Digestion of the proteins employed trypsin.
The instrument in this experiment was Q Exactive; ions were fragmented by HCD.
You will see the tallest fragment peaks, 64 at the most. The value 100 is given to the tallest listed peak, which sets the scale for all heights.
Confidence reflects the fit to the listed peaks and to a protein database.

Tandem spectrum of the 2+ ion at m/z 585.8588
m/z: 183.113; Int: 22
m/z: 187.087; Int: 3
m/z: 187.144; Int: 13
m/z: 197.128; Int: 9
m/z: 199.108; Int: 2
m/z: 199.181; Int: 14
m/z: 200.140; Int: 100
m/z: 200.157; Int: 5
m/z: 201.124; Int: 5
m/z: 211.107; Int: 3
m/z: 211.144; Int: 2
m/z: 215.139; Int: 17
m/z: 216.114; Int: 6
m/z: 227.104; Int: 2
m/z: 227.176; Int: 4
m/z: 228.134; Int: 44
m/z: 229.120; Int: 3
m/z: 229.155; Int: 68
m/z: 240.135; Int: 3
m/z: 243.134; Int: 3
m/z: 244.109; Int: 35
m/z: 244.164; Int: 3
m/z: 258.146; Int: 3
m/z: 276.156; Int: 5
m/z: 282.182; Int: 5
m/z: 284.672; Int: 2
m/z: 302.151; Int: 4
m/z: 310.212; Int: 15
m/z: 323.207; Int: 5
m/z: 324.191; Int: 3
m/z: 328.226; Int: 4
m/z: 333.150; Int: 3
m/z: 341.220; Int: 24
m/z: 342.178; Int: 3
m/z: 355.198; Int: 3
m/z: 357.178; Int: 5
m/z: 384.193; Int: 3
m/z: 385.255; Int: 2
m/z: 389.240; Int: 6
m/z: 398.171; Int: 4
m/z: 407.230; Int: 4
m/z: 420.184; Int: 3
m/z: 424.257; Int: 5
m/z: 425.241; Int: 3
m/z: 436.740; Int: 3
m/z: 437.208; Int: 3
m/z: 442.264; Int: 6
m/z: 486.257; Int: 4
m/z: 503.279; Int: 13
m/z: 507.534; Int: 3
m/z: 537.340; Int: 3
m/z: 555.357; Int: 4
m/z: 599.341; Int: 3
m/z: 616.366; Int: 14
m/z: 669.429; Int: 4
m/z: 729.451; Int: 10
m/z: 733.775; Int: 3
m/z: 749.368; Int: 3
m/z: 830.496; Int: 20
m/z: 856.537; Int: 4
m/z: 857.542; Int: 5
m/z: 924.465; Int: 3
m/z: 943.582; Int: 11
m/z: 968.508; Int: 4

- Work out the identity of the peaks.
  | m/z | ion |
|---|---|
| 276.156 | y2 +EK |
| 389.240 | y3 +L |
| 503.279 | y4 +N |
| 616.366 | y5 +L |
| 729.451 | y6 +L |
| 830.496 | y7 +T |
| 943.582 | y8 +L |
| 228.134 | b2 +NL |
| 341.220 | b3 +L |
| 442.264 | b4 +T |
| 555.357 | b5 +L |
| 258.146 | y2-H2O |
| 486.257 | y4-NH3 |
| 599.341 | y5-NH3 |
| 211.107 | b2-NH3 |
| 323.207 | b3-H2O |
| 324.191 | b3-NH3 |
| 424.257 | b4-H2O |
| 425.241 | b4-NH3 |
| 537.340 | b5-H2O |
| 200.140 | a2 |
| 187.144 | LT-CO internal |
| 197.128 | LT-H2O internal |
| 199.181 | LL-CO internal |
| 215.139 | LT internal |
| 227.176 | LL internal |
| 243.134 | LE internal |
| 310.212 | LLT-H2O internal |
| 328.226 | LLT internal |
| 357.178 | NLE internal |

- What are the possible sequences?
  NLLTLLNLEK, confident, 99%

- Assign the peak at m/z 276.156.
  The peak at m/z 276.156 is y2: the last 2 residues (EK), charge 1+.